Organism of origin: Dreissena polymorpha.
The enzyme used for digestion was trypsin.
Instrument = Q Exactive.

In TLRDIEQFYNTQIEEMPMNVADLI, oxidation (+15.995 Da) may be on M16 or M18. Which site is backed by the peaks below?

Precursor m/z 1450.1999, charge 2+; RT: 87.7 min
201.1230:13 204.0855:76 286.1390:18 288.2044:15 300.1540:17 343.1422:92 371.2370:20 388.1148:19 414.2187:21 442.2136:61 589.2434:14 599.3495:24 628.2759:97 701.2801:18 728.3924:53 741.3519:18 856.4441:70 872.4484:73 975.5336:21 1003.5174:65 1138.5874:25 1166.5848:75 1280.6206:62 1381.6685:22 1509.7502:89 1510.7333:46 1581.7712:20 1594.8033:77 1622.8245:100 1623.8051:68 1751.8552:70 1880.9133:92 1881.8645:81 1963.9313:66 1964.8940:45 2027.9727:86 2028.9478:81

It is M16, and not M18, that fits y8 at 872.4484 and b16 at 2027.9727. The modified residue is M16: TLRDIEQFYNTQIEEM[Oxidation]PMNVADLI.

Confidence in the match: near certain
Fragment annotation: 872.4484 = y8, 371.2370 = b3, 599.3495 = b5, 728.3924 = b6, 856.4441 = b7, 1003.5174 = b8, 1166.5848 = b9, 1280.6206 = b10, 1381.6685 = b11, 1509.7502 = b12, 1622.8245 = b13, 1751.8552 = b14, 1880.9133 = b15, 2027.9727 = b16, 1963.9313 = b16-CH4SO, 1138.5874 = a9, 286.1390 = VAD internal, 300.1540 = ADL internal, 343.1422 = PMN internal, 442.2136 = PMNV internal, 628.2759 = PMNVAD internal